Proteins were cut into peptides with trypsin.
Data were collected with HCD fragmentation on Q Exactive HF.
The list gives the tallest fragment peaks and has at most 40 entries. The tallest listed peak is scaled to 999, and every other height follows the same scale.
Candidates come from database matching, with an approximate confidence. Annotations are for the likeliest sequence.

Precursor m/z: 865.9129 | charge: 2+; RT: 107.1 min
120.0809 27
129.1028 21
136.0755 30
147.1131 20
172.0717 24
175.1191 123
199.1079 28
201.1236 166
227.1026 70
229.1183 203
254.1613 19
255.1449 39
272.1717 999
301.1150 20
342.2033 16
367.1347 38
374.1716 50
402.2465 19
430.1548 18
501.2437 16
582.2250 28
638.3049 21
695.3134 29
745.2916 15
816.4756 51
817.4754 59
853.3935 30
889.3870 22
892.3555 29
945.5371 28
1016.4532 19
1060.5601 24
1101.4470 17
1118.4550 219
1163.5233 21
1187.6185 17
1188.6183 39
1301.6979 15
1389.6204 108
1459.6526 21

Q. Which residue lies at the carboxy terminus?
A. R (arginine).

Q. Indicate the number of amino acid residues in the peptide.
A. 15 residues in total.

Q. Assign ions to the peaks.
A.
m/z 272.1717: y2
m/z 229.1183: b2
m/z 201.1236: a2
m/z 175.1191: y1
m/z 1389.6204: y12
m/z 227.1026: int PE
m/z 374.1716: int PEF
m/z 255.1449: y2-NH3
m/z 367.1347: int HGGD
m/z 136.0755: Y immonium
m/z 853.3935: y8
m/z 695.3134: y12 2+
m/z 199.1079: int PE-CO
m/z 120.0809: F immonium
m/z 1163.5233: y10
m/z 638.3049: y6
m/z 1459.6526: b13
m/z 1016.4532: y9
m/z 254.1613: y2-H2O
m/z 501.2437: y5
m/z 342.2033: b3

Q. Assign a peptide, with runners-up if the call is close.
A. DLIPEFYSQHGGDPR
Confidence in the match: 99%

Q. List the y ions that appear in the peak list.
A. y1, y2, y5, y6, y8, y9, y10 and y12.

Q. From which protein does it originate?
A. RRM domain-containing protein (hrpu-2, G4SPY0, Caenorhabditis elegans), residues 35 to 49.

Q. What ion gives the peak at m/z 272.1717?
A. It is y2 at m/z 272.1717: the last 2 residues (PR), charge 1+.